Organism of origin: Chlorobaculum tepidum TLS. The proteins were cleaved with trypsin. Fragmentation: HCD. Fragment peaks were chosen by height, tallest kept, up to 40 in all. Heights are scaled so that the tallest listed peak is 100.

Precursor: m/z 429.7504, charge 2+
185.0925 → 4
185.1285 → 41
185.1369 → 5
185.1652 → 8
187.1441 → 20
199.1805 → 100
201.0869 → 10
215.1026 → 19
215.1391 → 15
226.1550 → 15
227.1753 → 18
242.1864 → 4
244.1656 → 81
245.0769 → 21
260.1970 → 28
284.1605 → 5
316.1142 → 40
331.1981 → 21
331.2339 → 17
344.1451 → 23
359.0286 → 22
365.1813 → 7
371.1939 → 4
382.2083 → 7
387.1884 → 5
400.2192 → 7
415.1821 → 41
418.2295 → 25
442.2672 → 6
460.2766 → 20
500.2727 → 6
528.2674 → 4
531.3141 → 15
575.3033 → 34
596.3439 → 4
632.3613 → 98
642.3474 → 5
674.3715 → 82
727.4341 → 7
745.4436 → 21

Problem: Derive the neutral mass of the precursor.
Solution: 857.486 Da, found by subtracting 1.00728 from the m/z and multiplying the difference by 2.

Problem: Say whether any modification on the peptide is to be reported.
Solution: No, none to report.

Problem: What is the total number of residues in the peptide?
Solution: Peptide length = 8 residues.

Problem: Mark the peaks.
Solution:
m/z 260.1970: y2 +LK
m/z 331.2339: y3 +A
m/z 460.2766: y4 +E
m/z 575.3033: y5 +D
m/z 674.3715: y6 +V
m/z 185.1285: b2 +AI
m/z 528.2674: b5 +VDE
m/z 242.1864: y2-H2O
m/z 442.2672: y4-H2O
m/z 500.2727: a5
m/z 316.1142: internal DEA
m/z 344.1451: internal VDE
m/z 415.1821: internal VDEA

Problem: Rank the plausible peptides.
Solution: AIVDEALK [99%]
Probable second peptide in the scan: IITLSSPK (2+), giving b2 227.1753, y2 244.1656, y3 331.1981, y4 418.2295, y5 531.3141, y6 632.3613, y7 745.4436